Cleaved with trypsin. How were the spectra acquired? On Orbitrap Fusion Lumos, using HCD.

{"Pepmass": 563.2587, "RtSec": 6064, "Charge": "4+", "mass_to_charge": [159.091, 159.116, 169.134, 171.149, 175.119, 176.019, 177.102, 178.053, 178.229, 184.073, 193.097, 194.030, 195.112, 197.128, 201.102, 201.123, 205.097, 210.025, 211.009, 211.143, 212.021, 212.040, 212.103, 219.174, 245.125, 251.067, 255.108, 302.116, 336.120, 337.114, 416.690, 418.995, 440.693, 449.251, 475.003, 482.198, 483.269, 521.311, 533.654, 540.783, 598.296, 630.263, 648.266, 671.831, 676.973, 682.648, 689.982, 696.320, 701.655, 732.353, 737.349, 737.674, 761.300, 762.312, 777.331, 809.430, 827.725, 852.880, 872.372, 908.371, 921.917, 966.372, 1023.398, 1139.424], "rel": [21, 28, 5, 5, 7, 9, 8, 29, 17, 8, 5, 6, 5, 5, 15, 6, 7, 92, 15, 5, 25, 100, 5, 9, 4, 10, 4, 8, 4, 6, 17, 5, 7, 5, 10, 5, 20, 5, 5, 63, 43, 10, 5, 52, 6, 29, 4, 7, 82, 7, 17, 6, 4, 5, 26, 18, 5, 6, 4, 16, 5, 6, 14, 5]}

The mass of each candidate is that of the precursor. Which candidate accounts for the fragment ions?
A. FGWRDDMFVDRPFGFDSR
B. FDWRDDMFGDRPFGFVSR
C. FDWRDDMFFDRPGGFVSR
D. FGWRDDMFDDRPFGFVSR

D
Counting the matched b and y ions gives 9 for A, 6 for B, 3 for C and 12 for D.

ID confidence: 0.99
Labelled peaks:
- W immonium, 159.091
- y1, 175.119
- a2, 177.102
- b2, 205.097
- y2-NH3, 245.125
- y8++, 483.269
- y9++, 540.783
- y10++, 598.296
- y11++, 671.831
- y16+++, 682.648
- y17+++, 701.655
- y12++, 737.349
- b6, 777.331
- y7, 809.430
- b7, 908.371
- y15-NH3++, 921.917